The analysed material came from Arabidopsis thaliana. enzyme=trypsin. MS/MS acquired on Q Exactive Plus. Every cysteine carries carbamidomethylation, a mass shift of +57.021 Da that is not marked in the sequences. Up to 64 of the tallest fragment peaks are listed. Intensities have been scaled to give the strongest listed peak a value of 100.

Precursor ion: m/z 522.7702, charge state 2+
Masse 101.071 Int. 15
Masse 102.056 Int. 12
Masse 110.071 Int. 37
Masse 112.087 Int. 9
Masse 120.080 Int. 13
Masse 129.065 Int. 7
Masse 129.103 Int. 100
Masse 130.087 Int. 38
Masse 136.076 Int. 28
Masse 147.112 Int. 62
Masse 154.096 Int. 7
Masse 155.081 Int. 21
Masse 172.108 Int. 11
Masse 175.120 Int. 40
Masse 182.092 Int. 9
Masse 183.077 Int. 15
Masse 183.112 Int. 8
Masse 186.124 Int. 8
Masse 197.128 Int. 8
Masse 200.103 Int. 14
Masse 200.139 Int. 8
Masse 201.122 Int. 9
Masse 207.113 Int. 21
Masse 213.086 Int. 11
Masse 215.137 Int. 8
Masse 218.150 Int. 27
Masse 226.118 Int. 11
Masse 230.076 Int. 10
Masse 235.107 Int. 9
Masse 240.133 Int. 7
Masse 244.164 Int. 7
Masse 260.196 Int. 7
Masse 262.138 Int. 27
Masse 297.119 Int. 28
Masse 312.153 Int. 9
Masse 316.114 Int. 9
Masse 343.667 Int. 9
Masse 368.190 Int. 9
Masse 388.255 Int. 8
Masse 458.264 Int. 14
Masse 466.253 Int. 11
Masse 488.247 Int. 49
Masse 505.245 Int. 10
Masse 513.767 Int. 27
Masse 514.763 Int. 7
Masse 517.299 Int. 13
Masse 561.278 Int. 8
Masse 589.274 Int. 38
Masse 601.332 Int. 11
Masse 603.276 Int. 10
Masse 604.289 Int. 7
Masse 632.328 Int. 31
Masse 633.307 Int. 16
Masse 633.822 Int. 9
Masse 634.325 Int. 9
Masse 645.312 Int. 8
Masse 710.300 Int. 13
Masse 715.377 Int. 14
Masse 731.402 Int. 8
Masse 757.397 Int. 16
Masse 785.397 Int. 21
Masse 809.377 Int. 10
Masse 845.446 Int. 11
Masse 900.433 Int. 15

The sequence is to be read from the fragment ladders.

Neutral mass 1043.526 Da (precursor m/z 522.7702, 2+).

y ions in order from the C-terminus, measured from water plus a proton (19.018):
y1 147.112: +128.094 = K
y2 218.150: +71.038 = A
y4 388.255: +170.105 = tentatively A + V, or G + L/I, order unknown
y5 517.299: +129.044 = E
y6 632.328: +115.029 = D
y7 731.402: +99.074 = V
y8 845.446: +114.044 = N
Going from the last y ion to the whole peptide (MH+): 199.09 = tentatively A + Q, order unknown

These singly charged ions give only part of the sequence: <gap 199.09>NVDE<gap 170.105>AK.

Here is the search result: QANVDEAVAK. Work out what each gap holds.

199.09: QA, 199.096 by calculation
170.105: AV, 170.106 by calculation
Whole peptide: calculated 1043.525 Da, measured 1043.526.

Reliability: high, 99%
Explained peaks: 101.071 [a1] | 102.056 [immonium E] | 129.103 [y1-H2O] | 130.087 [y1-NH3] | 147.112 [y1] | 172.108 [a2] | 182.092 [b2-H2O] | 183.077 [b2-NH3] | 200.103 [b2] | 200.139 [y2-H2O] | 201.122 [y2-NH3] | 218.150 [y2] | 297.119 [b3-NH3] | 316.114 [internal DEA] | 388.255 [y4] | 513.767 [precursor-H2O²⁺] | 517.299 [y5] | 632.328 [y6] | 710.300 [b7-H2O] | 731.402 [y7] | 809.377 [b8-H2O] | 845.446 [y8]